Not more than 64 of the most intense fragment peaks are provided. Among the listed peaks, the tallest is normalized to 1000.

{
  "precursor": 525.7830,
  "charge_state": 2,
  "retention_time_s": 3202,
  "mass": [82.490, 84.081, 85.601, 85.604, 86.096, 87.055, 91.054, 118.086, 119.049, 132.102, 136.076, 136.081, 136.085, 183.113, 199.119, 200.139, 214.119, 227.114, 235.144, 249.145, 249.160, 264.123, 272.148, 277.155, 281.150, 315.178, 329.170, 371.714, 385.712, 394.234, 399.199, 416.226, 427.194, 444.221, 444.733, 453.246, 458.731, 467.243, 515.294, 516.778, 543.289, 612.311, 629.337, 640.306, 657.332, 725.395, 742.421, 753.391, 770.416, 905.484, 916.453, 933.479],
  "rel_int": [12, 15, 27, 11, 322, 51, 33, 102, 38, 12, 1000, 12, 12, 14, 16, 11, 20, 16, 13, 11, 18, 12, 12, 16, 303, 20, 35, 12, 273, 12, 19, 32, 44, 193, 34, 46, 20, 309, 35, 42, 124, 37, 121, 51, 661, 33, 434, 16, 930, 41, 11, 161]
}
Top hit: RSAEVNLYV (0.99)
Theoretical neutral mass: 1049.5506 Da
Precursor mass error: +0.8 ppm
Bonds covered: 6 of 8
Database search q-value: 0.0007
From protein: Maspardin (SPG21, Q9NZD8)
Position in protein: 261-269
Peak annotations: Imm-L/I = 86.096; Imm-N = 87.055; y1 = 118.086; Imm-Y = 136.076; int. VN = 214.119; b2-NH3 = 227.114; int. LY-CO = 249.160; b5++ = 272.148; int. LY = 277.155; y2 = 281.150; b3 = 315.178; b6++ = 329.170; b7++ = 385.712; y3 = 394.234; a4 = 416.226; b4-NH3 = 427.194; b4 = 444.221; b8-NH3++ = 458.731; b8++ = 467.243; a5 = 515.294; precursor-H2O++ = 516.778; b5 = 543.289; a6 = 629.337; b6-NH3 = 640.306; b6 = 657.332; a7 = 742.421; b7-NH3 = 753.391; b7 = 770.416; a8 = 905.484; b8-NH3 = 916.453; b8 = 933.479

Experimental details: Species: Homo sapiens. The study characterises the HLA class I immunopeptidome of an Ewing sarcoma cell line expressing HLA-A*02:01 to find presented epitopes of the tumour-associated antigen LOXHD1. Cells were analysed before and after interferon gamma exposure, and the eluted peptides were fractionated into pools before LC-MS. Recorded for this sample: run type: fraction series; strain: SK-N-MC expressing HLA-A*02:01; material: cells; health: Ewing sarcoma; treatment: interferon gamma; dose: 100 IU/mL; time: 24 h; extract: HLA class I peptides (bb7.2 immunoprecipitation); fraction: 9. The workflow contained no protease digestion step. The spectra come from Orbitrap Fusion, and fragmentation was by HCD.